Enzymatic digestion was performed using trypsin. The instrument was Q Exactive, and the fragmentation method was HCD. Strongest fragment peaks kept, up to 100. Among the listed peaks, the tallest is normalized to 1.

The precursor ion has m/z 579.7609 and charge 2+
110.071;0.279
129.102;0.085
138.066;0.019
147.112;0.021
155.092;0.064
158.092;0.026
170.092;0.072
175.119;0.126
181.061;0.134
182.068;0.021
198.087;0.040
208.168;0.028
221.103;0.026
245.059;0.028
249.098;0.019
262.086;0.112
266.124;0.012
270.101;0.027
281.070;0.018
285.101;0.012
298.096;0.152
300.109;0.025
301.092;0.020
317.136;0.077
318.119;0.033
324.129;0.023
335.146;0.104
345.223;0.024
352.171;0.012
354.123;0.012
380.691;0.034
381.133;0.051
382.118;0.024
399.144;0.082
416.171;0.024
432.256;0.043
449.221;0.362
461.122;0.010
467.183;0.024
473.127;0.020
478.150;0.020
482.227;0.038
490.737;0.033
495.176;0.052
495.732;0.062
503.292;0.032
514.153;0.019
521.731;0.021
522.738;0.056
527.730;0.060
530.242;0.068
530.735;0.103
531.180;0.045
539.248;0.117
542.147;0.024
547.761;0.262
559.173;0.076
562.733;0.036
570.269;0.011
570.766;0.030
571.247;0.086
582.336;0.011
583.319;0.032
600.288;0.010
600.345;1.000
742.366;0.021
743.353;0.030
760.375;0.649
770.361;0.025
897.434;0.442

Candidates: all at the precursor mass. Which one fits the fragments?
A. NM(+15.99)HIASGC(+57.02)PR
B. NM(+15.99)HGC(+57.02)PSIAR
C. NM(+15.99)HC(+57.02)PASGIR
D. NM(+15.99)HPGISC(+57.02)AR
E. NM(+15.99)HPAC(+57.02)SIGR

Pick C, NM(+15.99)HC(+57.02)PASGIR.

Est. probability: 0.99
Fragment ions: imm(H) = 110.071, y1-NH3+ = 158.092, y1+ = 175.119, b2-CH4SO+ = 198.087, b2-NH3+ = 245.059, b2+ = 262.086, HC(+57.02)-CO internal = 270.101, M(+15.99)H internal = 285.101, HC(+57.02) internal = 298.096, b3-CH4SO+ = 335.146, y3+ = 345.223, y7++ = 380.691, b3-H2O+ = 381.133, b3-NH3+ = 382.118, b3+ = 399.144, y4+ = 432.256, y8++ = 449.221, y9-CH4SO++ = 490.737, b4-CH4SO+ = 495.176, y5+ = 503.292, y9++ = 522.738, a4+ = 531.180, b4-NH3+ = 542.147, precursor-CH4SO++ = 547.761, b4+ = 559.173, precursor-NH3++ = 571.247, y6-H2O+ = 582.336, y6-NH3+ = 583.319, y6+ = 600.345, y7-H2O+ = 742.366, y7-NH3+ = 743.353, y7+ = 760.375, y8+ = 897.434